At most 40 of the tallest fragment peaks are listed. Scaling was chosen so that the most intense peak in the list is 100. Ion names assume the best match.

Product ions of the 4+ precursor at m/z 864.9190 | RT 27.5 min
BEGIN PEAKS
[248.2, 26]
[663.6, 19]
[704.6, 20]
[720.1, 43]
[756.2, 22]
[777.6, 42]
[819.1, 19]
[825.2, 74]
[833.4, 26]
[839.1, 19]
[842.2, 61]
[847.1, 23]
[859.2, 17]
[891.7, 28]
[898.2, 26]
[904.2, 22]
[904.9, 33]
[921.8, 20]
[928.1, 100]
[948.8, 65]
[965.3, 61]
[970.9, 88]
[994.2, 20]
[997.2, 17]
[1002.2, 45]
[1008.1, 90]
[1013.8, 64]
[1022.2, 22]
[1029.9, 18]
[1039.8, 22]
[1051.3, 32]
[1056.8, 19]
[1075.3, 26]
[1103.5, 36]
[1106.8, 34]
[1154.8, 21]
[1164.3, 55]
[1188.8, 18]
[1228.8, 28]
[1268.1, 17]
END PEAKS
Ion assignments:
248.2  y2 +TK
1188.8  y10
663.6  y11(2+) +H
720.1  y12(2+) +I
777.6  y13(2+) +D
891.7  y15(2+) +VE
948.8  y16(2+) +N
1106.8  y19(2+) +TSQ
1164.3  y20(2+) +D
819.1  y21(3+) +K
756.2  b7
1002.2  b9 +MD
859.2  a8
Putative peptide: [Carbamidomethyl]-EALQEAGMDKDTSQNVEDIHRTNILIDDTK, probability 35%; E[Carbamidomethyl]ALQEAGMDKDTSQNVEDIHRTNILIDDTK, probability 10%; EALQE[Carbamidomethyl]AGMDKDTSQNVEDIHRTNILIDDTK, probability 10%; EALQEAGMD[Carbamidomethyl]KDTSQNVEDIHRTNILIDDTK, probability 5%
Measured neutral mass: 3455.647 Da

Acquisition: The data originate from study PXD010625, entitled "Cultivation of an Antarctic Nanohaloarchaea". Conditions of this sample: run type: fraction series; organism: Candidatus Nanohaloarchaeum antarcticus with Halorubrum lacusprofundi (enrichment co-culture); material: cells (whole cell protein extract); extract: SDS-PAGE gel slice, in-gel trypsin digest; fraction: gel slice 95-175 kDa. The peptides come from proteins digested with trypsin. The measurements were made on Orbitrap Fusion Lumos. Fragment tolerance: 0.5 m/z.